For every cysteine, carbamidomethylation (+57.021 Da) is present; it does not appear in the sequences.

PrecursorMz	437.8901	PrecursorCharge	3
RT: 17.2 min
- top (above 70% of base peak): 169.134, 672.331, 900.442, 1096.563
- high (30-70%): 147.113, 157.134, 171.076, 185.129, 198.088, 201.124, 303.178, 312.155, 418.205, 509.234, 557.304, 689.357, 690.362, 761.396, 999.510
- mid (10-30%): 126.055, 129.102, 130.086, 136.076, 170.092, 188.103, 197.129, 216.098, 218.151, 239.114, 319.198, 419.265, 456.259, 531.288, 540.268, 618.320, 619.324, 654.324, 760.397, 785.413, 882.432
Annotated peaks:
m/z 129.102: y1-H2O
m/z 130.086: y1-NH3
m/z 147.113: y1
m/z 169.134: PV-CO internal
m/z 188.103: a2
m/z 197.129: PV internal
m/z 198.088: b2-H2O
m/z 201.124: y2-NH3
m/z 216.098: b2
m/z 218.151: y2
m/z 239.114: TH internal
m/z 312.155: PVD internal
m/z 319.198: y3
m/z 456.259: y4
m/z 509.234: b5-H2O
m/z 540.268: PVDID internal
m/z 557.304: y5
m/z 654.324: y6-H2O
m/z 672.331: y6
m/z 785.413: y7
m/z 882.432: y8-H2O
m/z 900.442: y8
m/z 999.510: y9
m/z 1096.563: y10
Best match: QSPVDIDTHTAK - almost certain
Elemental formula: C55H90N16O21 | Monoisotopic mass: 1310.6466 Da | Bond coverage: 10 of 11 | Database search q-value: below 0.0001 | Taxon: Homo sapiens | Observed mass: 1310.648 Da | Order not shown by the fragments: Q1-S2

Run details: The sample material stems from Homo sapiens. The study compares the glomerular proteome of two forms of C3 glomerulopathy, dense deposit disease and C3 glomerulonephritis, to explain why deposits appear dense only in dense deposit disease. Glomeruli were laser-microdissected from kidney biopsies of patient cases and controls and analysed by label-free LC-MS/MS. Sample details: material: laser-microdissected glomeruli (FFPE kidney biopsy). Proteins were digested with trypsin.